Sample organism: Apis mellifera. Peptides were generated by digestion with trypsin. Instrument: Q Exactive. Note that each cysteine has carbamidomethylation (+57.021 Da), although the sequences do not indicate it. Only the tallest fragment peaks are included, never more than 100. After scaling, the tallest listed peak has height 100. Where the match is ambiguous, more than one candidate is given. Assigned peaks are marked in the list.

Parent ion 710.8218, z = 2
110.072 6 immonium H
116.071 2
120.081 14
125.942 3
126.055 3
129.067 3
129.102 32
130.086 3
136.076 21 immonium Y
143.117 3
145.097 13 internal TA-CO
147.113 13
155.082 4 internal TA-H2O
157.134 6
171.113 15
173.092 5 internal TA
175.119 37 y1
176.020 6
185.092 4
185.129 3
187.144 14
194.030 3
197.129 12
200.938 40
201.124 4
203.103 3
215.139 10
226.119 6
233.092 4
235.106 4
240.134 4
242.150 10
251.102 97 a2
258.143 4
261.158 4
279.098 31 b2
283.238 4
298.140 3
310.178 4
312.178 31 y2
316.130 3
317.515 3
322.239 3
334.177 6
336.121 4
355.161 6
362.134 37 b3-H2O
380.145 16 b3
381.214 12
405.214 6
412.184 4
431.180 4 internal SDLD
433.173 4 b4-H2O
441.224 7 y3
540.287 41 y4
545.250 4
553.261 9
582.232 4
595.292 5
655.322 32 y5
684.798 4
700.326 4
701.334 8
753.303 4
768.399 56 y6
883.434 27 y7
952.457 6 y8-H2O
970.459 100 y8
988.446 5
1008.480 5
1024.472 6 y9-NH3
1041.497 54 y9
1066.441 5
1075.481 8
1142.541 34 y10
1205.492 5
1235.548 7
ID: DYTASDLDVEHR 99%
Elemental formula: C59H89N17O24
Calculated mass: 1419.6266 Da
Bonds covered: 10 of 11
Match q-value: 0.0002
Observed mass: 1419.629 Da
Order taken from the database: D1-Y2